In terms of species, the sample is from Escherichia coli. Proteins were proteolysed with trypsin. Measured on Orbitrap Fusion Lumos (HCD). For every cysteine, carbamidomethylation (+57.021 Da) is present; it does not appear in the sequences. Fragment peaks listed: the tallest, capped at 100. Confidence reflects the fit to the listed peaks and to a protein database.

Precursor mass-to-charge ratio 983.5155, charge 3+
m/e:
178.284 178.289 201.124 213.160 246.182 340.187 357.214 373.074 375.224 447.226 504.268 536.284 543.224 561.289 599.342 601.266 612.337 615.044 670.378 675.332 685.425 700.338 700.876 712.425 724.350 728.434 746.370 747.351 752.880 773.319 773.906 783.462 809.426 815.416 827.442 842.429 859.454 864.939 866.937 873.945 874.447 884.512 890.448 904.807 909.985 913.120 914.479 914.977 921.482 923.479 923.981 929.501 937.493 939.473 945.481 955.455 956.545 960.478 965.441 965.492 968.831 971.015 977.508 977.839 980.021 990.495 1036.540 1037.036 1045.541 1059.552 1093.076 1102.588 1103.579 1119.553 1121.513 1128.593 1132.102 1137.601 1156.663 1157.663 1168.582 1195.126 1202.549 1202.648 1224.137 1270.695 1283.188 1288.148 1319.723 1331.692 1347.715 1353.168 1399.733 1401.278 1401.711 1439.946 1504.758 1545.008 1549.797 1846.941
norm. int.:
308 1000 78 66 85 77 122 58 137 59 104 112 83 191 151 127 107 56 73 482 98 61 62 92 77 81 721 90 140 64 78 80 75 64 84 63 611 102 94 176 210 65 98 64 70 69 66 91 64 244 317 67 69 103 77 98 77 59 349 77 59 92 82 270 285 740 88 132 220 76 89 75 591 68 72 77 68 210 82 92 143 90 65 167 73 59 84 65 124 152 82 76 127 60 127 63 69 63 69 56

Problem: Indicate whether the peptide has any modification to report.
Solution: No modification to report.

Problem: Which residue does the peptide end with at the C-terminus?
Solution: K, lysine.

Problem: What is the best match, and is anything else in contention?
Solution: LEKLDIATGETVEFAEVLMIANGEEVK (prob. 99%)

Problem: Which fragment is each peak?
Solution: 201.124: int. TV, 213.160: int. VL, 246.182: y2, 357.214: y3-H2O, 375.224: y3, 447.226: int. VEFA, 504.268: y4, 561.289: y5, 599.342: b5, 675.332: y6, 712.425: b6, 746.370: y7, 773.906: b14^2+, 783.462: b7, 809.426: b15^2+, 842.429: y8-NH3, 859.454: y8, 864.939: b16-H2O^2+, 873.945: b16^2+, 874.447: b16^2+ isotope, 884.512: b8, 914.479: b17-H2O^2+, 914.977: b17-H2O^2+ isotope, 923.479: b17^2+, 923.981: b17^2+ isotope, 971.015: b18-H2O^2+, 977.508: prec-H2O^3+, 977.839: prec-NH3^3+, 980.021: b18^2+, 990.495: y9, 1036.540: b19-H2O^2+, 1037.036: b19-NH3^2+, 1045.541: b19^2+, 1093.076: b20-H2O^2+, 1103.579: y10, 1128.593: b21-H2O^2+, 1137.601: b21^2+, 1202.648: y11, 1270.695: b12, 1331.692: y12, 1399.733: b13, 1401.711: b26^2+, 1549.797: y14

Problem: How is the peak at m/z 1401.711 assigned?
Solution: The ion observed at m/z 1401.711 is b26^2+. It represents the first 26 residues (LEKLDIATGETVEFAEVLMIANGEEV), charge 2+.

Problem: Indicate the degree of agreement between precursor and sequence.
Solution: The theoretical m/z is 983.5106, which gives an error of +5.0 ppm.